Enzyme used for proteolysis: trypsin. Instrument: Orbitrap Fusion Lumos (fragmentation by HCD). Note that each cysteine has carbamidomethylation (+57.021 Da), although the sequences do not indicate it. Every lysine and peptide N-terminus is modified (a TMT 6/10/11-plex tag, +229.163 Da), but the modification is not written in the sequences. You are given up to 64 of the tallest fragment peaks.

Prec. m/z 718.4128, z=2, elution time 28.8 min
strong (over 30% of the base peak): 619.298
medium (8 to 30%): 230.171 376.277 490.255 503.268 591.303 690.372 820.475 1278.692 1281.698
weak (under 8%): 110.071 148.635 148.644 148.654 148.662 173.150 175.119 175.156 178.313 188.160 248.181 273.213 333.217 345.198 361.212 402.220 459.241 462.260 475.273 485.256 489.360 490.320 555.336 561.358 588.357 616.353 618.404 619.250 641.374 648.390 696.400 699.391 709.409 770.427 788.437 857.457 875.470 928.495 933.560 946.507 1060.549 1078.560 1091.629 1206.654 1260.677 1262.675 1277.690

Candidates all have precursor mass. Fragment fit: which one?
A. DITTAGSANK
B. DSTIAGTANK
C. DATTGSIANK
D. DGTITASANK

D; DGTITASANK.

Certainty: 0.99
Fragment annotation:
| m/z | ion |
|---|---|
| 230.171 | whole tag |
| 345.198 | b1 |
| 376.277 | y1 |
| 402.220 | b2 |
| 475.273 | a3 |
| 485.256 | b3-H2O |
| 490.320 | y2 |
| 503.268 | b3 |
| 561.358 | y3 |
| 588.357 | a4 |
| 616.353 | b4 |
| 648.390 | y4 |
| 699.391 | b5-H2O |
| 709.409 | parent-H2O++ |
| 770.427 | b6-H2O |
| 788.437 | b6 |
| 820.475 | y6 |
| 857.457 | b7-H2O |
| 875.470 | b7 |
| 928.495 | b8-H2O |
| 933.560 | y7 |
| 946.507 | b8 |
| 1060.549 | b9 |
| 1091.629 | y9 |